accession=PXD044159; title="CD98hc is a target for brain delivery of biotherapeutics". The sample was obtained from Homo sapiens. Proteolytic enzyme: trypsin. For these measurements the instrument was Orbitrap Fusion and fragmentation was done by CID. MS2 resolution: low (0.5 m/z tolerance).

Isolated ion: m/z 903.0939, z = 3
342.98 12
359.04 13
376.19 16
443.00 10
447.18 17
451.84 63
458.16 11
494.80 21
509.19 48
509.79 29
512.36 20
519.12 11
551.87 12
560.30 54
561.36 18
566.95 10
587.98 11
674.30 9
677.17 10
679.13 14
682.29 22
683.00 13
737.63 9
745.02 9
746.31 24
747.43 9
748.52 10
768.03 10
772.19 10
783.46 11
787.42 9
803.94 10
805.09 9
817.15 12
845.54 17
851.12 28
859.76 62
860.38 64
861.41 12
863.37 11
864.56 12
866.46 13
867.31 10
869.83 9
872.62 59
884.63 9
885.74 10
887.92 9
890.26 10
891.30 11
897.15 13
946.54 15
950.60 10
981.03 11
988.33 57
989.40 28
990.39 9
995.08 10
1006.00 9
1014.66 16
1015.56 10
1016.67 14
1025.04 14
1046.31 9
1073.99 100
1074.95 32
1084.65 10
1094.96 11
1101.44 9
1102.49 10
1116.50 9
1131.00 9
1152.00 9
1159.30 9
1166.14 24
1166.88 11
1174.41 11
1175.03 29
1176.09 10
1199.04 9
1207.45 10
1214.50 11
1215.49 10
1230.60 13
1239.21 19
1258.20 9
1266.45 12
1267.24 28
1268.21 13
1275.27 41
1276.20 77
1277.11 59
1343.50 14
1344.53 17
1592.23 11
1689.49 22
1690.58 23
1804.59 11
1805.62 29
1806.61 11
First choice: [+229.1629]-EC[+57.0215]C[+57.0215]HGDLLEC[+57.0215]ADDRADLAK[+229.1629] with an M+1 precursor, moderate, 75%
Measured neutral mass: 2706.260 Da (M+1 peak)
Peak annotations: 359.04 is b1, 376.19 is y1, 447.18 is y2, 451.84 is y6++, 494.80 is b6++, 509.19 is y7++, 519.12 is b2, 560.30 is y3, 561.36 is y3 M+1, 566.95 is y8++, 679.13 is b3, 682.29 is y10++, 746.31 is y5, 747.43 is y5 M+1, 783.46 is y18+++, 845.54 is b12++, 860.38 is y13++, 981.03 is b14++, 988.33 is b6, 989.40 is b6 M+1, 1014.66 is y16++, 1016.67 is b15++, 1073.99 is b16++, 1101.44 is b7, 1174.41 is y18++, 1214.50 is b8, 1215.49 is b8 M+1, 1343.50 is b9, 1689.49 is b12, 1690.58 is b12 M+1, 1804.59 is b13